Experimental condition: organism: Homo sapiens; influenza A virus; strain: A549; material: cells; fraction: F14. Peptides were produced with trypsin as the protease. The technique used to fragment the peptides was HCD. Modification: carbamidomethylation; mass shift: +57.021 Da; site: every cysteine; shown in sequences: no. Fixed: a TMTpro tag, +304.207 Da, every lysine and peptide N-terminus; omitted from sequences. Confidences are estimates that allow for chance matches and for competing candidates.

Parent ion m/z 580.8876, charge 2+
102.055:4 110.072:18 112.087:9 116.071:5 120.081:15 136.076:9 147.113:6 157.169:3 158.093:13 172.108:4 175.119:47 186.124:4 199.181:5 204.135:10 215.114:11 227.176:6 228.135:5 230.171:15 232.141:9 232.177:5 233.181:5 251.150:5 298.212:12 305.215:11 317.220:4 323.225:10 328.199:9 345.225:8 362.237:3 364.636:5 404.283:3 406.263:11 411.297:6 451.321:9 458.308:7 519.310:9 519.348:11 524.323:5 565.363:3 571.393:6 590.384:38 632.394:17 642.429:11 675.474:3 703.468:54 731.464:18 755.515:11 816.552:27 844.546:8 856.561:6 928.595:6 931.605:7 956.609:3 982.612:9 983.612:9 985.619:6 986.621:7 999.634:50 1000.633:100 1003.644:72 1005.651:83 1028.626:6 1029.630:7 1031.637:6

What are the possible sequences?
- TIALLIGR, 0.99

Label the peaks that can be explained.
* 175.119 = y(1)+
* 232.141 = y(2)+
* 345.225 = y(3)+
* 458.308 = y(4)+
* 571.393 = y(5)+
* 642.429 = y(6)+
* 755.515 = y(7)+
* 406.263 = b(1)+
* 519.348 = b(2)+
* 590.384 = b(3)+
* 703.468 = b(4)+
* 816.552 = b(5)+
* 158.093 = y(1)-NH3+
* 215.114 = y(2)-NH3+
* 328.199 = y(3)-NH3+
* 675.474 = a(4)+
* 298.212 = int(IAL)
* 411.297 = int(IALL)
* 112.087 = imm(R-NH3)
* 305.215 = tag ion

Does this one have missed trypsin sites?
Missed cleavages: none.